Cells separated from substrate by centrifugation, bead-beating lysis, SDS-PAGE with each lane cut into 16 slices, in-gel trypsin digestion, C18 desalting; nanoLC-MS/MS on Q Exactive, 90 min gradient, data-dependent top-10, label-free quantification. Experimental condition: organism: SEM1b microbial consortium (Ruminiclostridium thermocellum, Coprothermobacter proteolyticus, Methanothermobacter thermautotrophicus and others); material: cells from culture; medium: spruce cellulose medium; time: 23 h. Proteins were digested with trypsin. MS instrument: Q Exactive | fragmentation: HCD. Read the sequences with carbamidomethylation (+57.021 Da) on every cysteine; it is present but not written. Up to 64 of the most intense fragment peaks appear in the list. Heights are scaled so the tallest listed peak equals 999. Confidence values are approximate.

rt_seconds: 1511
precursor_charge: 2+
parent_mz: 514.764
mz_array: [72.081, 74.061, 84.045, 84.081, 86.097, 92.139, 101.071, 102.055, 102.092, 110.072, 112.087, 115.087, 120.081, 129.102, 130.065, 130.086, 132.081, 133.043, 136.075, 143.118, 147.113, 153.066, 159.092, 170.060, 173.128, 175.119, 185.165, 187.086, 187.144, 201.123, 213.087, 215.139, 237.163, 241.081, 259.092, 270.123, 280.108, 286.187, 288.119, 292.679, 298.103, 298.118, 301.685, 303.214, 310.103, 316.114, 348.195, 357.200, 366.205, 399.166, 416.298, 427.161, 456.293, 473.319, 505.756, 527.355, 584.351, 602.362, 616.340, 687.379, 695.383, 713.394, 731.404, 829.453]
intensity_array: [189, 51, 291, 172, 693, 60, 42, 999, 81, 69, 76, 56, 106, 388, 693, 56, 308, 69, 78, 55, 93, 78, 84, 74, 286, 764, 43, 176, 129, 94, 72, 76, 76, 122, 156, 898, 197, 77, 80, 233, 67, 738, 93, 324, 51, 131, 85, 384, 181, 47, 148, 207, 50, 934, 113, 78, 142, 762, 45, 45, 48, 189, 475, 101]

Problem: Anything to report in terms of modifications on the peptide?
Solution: The answer is yes: cyclisation to pyroglutamate on the N-terminus.

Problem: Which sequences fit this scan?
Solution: [Gln->pyro-Glu]-QWEEGLKR
P(correct): 99%

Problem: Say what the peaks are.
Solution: a1 (84.045); imm. K-NH3 (84.081); imm. L/I (86.097); imm. Q (101.071); imm. E (102.055); imm. R-NH3 (112.087); imm. W (159.092); y1 (175.119); y4++ (237.163); EE-H2O internal (241.081); EE internal (259.092); a2 (270.123); b2-H2O (280.108); y2-NH3 (286.187); y5-H2O++ (292.679); EEG-H2O internal (298.103); b2 (298.118); y5++ (301.685); y2 (303.214); EEG internal (316.114); y6-H2O++ (357.200); y6++ (366.205); a3 (399.166); y3 (416.298); b3 (427.161); y4-NH3 (456.293); y4 (473.319); p-H2O++ (505.756); y5-H2O (584.351); y5 (602.362); y6-H2O (713.394); y6 (731.404)

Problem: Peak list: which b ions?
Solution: b2 and b3.

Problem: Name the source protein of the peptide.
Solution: Aminomethyltransferase (gcvT, A0A1H2VIG7, Tepidimicrobium xylanilyticum), residues 278 to 285.

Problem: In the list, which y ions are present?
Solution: y1, y2, y3, y4, y5 and y6.

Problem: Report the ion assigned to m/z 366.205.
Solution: The peak at m/z 366.205 belongs to y6++, i.e. the last 6 residues (EEGLKR), charge 2+.